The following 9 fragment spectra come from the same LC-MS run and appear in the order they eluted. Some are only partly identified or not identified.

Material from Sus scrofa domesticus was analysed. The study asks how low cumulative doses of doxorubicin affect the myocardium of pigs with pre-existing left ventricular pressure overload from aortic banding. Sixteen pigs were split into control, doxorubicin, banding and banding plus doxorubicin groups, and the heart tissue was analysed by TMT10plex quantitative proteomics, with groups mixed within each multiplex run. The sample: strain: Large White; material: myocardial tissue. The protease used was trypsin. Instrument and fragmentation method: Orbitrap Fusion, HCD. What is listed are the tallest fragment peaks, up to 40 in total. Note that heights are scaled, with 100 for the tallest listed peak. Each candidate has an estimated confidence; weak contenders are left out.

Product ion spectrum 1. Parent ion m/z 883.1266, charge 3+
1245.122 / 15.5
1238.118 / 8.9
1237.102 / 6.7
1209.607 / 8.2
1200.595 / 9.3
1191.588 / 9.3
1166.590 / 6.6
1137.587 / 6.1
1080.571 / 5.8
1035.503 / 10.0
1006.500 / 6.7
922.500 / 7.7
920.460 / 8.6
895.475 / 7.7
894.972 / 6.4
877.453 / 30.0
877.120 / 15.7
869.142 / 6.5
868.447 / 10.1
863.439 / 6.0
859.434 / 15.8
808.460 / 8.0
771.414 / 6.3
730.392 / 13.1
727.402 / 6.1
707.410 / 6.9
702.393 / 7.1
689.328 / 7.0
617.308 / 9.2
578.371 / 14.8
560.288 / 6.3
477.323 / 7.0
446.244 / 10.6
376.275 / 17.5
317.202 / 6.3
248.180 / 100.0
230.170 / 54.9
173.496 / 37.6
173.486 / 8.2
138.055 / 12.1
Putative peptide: TK(+229.16)SENGLEFTSSGSANTETTK(+229.16)
Confidence: fairly confident
Source protein: Non-selective voltage-gated ion channel VDAC1 (VDAC1, Q9MZ16)
Species: Sus scrofa
Precursor neutral mass: 2646.358 Da
Order not fixed by the main ion series: T1-S12, S14-A15
Annotation:
230.170 → intact tag
877.453 → prec-NH3^3
376.275 → y_1
877.120 → prec-H2O^3
578.371 → y_3
1035.503 → b_18^2
920.460 → b_16^2
808.460 → y_5
922.500 → y_6
477.323 → y_2
707.410 → y_4
771.414 → b_5-H2O
560.288 → y_9-H2O^2
1137.587 → y_9
863.439 → b_15^2
1080.571 → y_8

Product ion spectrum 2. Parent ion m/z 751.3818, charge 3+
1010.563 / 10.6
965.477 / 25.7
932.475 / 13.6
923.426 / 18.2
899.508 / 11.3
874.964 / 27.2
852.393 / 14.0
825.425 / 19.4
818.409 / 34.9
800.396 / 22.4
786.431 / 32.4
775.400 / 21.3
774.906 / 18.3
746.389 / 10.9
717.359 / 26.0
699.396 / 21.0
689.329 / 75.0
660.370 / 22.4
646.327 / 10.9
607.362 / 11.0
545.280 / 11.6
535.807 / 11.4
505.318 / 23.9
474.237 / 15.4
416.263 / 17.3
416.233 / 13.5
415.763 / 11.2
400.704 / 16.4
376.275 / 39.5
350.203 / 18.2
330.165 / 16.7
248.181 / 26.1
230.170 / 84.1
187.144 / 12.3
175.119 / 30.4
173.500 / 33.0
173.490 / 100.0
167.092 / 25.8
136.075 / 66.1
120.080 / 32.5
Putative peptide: (+229.16)-EGETATFVC(+57.02)ELSH(+57.02)EK(+229.16)
Confidence: leaning
Precursor neutral mass: 2251.124 Da
Annotation:
230.170 → intact tag
376.275 → y_1
818.409 → b_6
120.080 → imm. F
786.431 → y_4
717.359 → b_5
965.477 → b_7
505.318 → y_2
800.396 → b_6-H2O
699.396 → y_3
350.203 → y_3^2
330.165 → int(ELS)
416.233 → b_2
545.280 → b_3
899.508 → y_5
646.327 → b_4

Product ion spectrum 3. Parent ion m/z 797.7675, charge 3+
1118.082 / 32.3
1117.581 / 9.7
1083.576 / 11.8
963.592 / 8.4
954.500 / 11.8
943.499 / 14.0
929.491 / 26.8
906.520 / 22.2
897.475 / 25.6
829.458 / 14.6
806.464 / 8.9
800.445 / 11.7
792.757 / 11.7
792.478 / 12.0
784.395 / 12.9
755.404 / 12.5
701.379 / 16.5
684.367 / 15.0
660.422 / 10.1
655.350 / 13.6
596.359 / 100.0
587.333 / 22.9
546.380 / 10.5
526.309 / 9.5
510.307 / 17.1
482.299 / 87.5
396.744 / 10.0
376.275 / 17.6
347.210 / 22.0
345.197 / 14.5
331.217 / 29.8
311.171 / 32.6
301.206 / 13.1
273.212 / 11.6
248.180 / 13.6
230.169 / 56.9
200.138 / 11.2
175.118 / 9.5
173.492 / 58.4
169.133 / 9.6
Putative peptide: (+229.16)-TPPAPVNLSEASVLEEIHTR isolated at M+2
Confidence: confident
Precursor neutral mass: 2390.281 Da (M+2 peak)
Order not fixed by the main ion series: P2-A4, P5-V6, L8-A11, S12-V13, I17-T19
Annotation:
596.359 → b_4
230.169 → intact tag
311.171 → int(PVN)
331.217 → b_1
897.475 → y_7
906.520 → b_7
655.350 → y_5
784.395 → y_6
792.478 → b_6
1083.576 → y_9
175.118 → y_1
526.309 → y_4

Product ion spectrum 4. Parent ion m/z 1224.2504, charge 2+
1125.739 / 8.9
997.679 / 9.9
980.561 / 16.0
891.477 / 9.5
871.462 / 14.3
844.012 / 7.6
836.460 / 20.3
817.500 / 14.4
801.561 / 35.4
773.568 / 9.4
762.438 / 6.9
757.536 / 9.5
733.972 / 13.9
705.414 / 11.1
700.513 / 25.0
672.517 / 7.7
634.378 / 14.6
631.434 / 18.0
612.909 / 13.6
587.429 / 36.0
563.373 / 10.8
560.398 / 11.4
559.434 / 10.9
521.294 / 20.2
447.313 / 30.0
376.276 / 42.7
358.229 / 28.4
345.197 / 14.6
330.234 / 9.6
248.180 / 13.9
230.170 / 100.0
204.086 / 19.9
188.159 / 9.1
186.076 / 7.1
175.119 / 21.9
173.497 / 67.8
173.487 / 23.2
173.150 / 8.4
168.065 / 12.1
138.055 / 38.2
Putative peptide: (+229.16)-K(+229.16)LTPVQVLEYGEAIAK(+229.16) isolated at M+1
Confidence: confident
Precursor neutral mass: 2446.486 Da (M+1 peak)
Order not fixed by the main ion series: P4-V5, V7-E9
Annotation:
230.170 → intact tag
376.276 → y_1
587.429 → b_1
801.561 → b_3
447.313 → y_2
700.513 → b_2
631.434 → y_4
980.561 → y_7
817.500 → y_6
733.972 → b_9^2
560.398 → y_3
559.434 → a_1
997.679 → b_5
773.568 → a_3
1125.739 → b_6
672.517 → a_2
844.012 → b_11^2

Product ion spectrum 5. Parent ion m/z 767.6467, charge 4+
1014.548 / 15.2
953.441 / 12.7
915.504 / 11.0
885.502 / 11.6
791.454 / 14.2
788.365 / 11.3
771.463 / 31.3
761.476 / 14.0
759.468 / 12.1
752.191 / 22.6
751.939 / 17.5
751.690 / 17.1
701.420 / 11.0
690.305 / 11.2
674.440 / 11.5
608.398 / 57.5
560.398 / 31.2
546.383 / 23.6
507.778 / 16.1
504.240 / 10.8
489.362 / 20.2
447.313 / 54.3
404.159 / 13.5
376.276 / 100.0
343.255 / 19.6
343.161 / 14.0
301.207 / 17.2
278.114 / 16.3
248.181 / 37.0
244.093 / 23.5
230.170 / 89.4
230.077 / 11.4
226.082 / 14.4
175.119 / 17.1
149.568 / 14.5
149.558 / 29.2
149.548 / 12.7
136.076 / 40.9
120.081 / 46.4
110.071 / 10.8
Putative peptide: (+229.16)-APPIYNEVLEFDDGTPATM(+15.99)SQVAK(+229.16)
Confidence: leaning
Lower-ranked matches: (+229.16)-APPIYNEVLEFDDGTP(+15.99)ATMSQVAK(+229.16) (doubtful)
These differ only in where the modification sits.
Precursor neutral mass: 3066.558 Da
Annotation under the best match:
376.276 → y_1
230.170 → intact tag
608.398 → b_4
447.313 → y_2
120.081 → imm. F
136.076 → imm. Y
771.463 → b_5
546.383 → y_3
244.093 → int(NE)
301.207 → b_1
278.114 → int(YN)
1014.548 → b_7
226.082 → int(NE-H2O)
343.161 → int(NEV)
761.476 → y_5
885.502 → b_6
674.440 → y_4

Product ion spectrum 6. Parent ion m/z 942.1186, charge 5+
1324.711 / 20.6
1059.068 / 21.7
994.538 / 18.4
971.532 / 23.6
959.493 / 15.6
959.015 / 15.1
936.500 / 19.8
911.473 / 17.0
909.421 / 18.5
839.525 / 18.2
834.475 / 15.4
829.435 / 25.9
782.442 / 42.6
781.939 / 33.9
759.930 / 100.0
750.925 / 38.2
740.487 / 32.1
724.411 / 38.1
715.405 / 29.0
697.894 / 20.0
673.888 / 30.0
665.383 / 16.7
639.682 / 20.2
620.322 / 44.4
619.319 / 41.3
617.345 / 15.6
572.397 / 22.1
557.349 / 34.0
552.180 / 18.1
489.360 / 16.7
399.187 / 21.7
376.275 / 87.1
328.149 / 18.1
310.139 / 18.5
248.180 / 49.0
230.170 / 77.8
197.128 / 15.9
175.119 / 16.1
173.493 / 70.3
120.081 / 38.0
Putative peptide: (+229.16)-QK(+229.16)GDTSASITAPTEAAQIISAAGDTLSVPAPVVQHEESIK(+229.16) isolated at M+1
Confidence: fairly confident
Precursor neutral mass: 4705.557 Da (M+1 peak)
Order not fixed by the main ion series: Q1-S8, P12-A15, Q17-V28, P29-A30, P31-Q34, E36-S38
Annotation:
759.930 → b_11^2
376.275 → y_1
230.170 → intact tag
782.442 → y_12^2 iso1
750.925 → b_11-H2O^2
724.411 → b_10^2
781.939 → y_12^2
673.888 → b_9^2
715.405 → b_10-H2O^2
971.532 → y_6
1059.068 → y_18-H2O^2
399.187 → int(APTE)
697.894 → y_10^2
310.139 → int(PTE-H2O)
994.538 → b_16^2
328.149 → int(PTE)
489.360 → y_2
197.128 → int(VP)
617.345 → b_8^2
834.475 → y_5
959.015 → b_15^2

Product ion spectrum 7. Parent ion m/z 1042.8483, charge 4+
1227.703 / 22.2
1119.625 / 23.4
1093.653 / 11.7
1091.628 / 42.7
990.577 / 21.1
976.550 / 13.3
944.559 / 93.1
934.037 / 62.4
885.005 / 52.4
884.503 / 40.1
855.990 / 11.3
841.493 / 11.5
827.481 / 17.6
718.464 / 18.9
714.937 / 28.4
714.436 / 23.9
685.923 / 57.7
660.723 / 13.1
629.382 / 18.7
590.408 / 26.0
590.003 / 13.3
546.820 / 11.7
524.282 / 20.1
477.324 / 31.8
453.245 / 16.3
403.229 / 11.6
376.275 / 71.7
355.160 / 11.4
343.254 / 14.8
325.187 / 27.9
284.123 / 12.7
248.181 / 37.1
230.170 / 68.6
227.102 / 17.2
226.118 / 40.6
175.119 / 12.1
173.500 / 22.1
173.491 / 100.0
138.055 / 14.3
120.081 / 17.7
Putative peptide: (+229.16)-IK(+229.16)QDSNLIGPEGGVLSSTVVPQVQAVFPEGALTK(+229.16) isolated at M+2
Confidence: fairly confident
Precursor neutral mass: 4167.364 Da (M+2 peak)
Order not fixed by the main ion series: K2-L7, P10-E11, S16-V26, P28-E29, G30-A31
Annotation:
944.559 → y_7
376.275 → y_1
230.170 → intact tag
934.037 → b_14^2
685.923 → b_8^2
885.005 → b_13^2 iso1
1091.628 → y_8
226.118 → int(PQ)
884.503 → b_13^2
477.324 → y_2
714.937 → b_9^2 iso1
325.187 → int(VPQ)
590.408 → y_3
714.436 → b_9^2
1119.625 → b_18-NH3^2
990.577 → b_15^2
524.282 → int(PQVQA)
718.464 → y_5
629.382 → b_7^2
120.081 → imm. F
827.481 → b_11^2
227.102 → int(PE)
453.245 → int(PQVQ)
343.254 → b_1
284.123 → int(GPE)
355.160 → int(PEGA)
855.990 → b_12^2

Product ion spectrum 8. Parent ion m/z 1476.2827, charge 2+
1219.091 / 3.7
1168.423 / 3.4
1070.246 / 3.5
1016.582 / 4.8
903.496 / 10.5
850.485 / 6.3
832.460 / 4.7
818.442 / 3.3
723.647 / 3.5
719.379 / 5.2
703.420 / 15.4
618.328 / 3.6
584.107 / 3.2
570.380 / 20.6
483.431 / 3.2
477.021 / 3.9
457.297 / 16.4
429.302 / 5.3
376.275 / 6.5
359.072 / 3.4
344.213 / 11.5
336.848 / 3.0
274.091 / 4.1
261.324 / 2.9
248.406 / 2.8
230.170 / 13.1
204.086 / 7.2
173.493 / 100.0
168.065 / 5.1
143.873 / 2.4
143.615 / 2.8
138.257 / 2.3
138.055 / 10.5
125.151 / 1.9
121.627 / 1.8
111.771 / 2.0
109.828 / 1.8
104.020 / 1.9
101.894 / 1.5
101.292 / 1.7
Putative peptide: (+229.16)-GTETTLALPIASDLELYDVTENSLR isolated at M+1
Confidence: fairly confident
Lower-ranked matches: (+229.16)-NIIPFDQMTIEDLNEVFPETK(+229.16) (doubtful)
Different peptides fit this precursor.
Precursor neutral mass: 2950.551 Da (M+1 peak)
Order not fixed by the main ion series: G1-T4, P9-D18, V19-R25
Annotation under the best match:
230.170 → intact tag
903.496 → b_7
719.379 → b_5
1016.582 → b_8
832.460 → b_6
618.328 → b_4
818.442 → y_7

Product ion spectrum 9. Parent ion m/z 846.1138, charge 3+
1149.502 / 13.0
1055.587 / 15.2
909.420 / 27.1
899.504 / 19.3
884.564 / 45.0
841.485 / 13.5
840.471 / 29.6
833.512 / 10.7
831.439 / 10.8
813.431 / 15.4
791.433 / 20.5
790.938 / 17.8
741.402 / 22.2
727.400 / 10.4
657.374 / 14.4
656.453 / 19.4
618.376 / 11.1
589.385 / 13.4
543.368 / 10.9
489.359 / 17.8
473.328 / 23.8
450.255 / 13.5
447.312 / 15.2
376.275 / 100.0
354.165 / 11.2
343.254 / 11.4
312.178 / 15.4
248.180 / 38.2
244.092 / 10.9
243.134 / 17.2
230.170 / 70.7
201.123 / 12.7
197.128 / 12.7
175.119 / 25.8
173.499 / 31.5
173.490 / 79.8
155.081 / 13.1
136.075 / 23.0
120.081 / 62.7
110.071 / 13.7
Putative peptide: (+229.16)-ISLLLDPGSFIESDMFVEHR isolated at M+2
Confidence: fairly confident
Precursor neutral mass: 2535.320 Da (M+2 peak)
Order not fixed by the main ion series: S2-L3, L5-D6, P7-I11, E12-E18
Annotation:
230.170 → intact tag
120.081 → imm. F
884.564 → b_6
175.119 → y_1
656.453 → b_4
312.178 → y_2
110.071 → imm. H
1149.502 → y_9
343.254 → b_1
543.368 → b_3